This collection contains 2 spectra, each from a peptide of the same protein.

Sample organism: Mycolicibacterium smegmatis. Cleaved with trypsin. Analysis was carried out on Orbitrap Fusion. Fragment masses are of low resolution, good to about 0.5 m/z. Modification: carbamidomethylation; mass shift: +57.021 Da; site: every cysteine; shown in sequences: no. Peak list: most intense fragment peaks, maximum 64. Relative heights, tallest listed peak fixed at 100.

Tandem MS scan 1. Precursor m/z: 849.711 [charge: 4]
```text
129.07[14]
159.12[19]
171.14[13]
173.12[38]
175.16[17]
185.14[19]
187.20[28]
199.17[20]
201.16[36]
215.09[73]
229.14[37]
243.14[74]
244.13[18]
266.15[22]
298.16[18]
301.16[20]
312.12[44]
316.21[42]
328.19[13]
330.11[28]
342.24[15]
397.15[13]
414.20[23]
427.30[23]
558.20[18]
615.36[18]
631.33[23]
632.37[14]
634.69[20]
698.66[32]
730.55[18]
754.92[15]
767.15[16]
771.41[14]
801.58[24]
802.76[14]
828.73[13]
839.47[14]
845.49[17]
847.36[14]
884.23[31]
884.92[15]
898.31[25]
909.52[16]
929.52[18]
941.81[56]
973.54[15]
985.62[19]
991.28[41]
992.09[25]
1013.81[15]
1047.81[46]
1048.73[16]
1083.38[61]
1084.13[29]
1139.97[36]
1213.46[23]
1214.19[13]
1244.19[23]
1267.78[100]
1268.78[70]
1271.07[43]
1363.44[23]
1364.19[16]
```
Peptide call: LESIDLGQDFLALVDYAHKPGALQAVLETLR (secure)
Peak labels: 175.16 (y1), 631.33 (y5), 316.21 (y5++), 730.55 (y6), 801.58 (y7), 929.52 (y8), 1267.78 (y12), 767.15 (y14++), 884.23 (y16++), 941.81 (y17++), 991.28 (y18++), 1047.81 (y19++), 1083.38 (y20++), 1139.97 (y21++), 1213.46 (y22++), 1271.07 (y23++), 1363.44 (y25++), 243.14 (b2), 330.11 (b3), 558.20 (b5), 312.12 (b3-H2O), 839.47 (b8-NH3), 215.09 (a2), 698.66 (y13++ or y19+++), 845.49 (prec-H2O++++), 1268.78 (y12 13C)

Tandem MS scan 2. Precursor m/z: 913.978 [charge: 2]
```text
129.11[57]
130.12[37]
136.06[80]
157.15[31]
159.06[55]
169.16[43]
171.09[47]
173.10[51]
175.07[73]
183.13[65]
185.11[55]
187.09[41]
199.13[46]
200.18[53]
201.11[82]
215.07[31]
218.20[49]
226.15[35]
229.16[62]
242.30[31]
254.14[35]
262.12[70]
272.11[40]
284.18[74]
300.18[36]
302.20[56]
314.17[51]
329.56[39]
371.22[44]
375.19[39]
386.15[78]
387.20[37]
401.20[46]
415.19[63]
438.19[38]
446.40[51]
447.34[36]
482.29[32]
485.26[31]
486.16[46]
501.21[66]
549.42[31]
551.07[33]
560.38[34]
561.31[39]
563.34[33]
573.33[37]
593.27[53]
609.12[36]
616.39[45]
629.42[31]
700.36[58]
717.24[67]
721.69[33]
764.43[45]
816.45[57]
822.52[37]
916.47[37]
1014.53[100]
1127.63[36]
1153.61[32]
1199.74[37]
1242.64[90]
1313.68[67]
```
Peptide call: VTAELADLVVVTDDNPR (secure)
Peak labels: 175.07 (y1), 386.15 (y3), 501.21 (y4), 616.39 (y5), 717.24 (y6), 816.45 (y7), 1014.53 (y9), 1127.63 (y10), 1242.64 (y11), 1313.68 (y12), 201.11 (b2), 401.20 (b4), 700.36 (b7), 183.13 (b2-H2O), 173.10 (a2), 254.14 (b3-H2O or y2-H2O), 272.11 (b3 or y2)

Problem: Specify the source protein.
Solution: UDP-N-acetylmuramoyl-L-alanyl-D-glutamate--2,6-diaminopimelate ligase (murE, A0R021).

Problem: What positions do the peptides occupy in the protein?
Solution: LESIDLGQDFLALVDYAHKPGALQAVLETLR (358-388), VTAELADLVVVTDDNPR (416-432).

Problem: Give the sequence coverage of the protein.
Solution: Covered: 48 of 520 residues = 9%.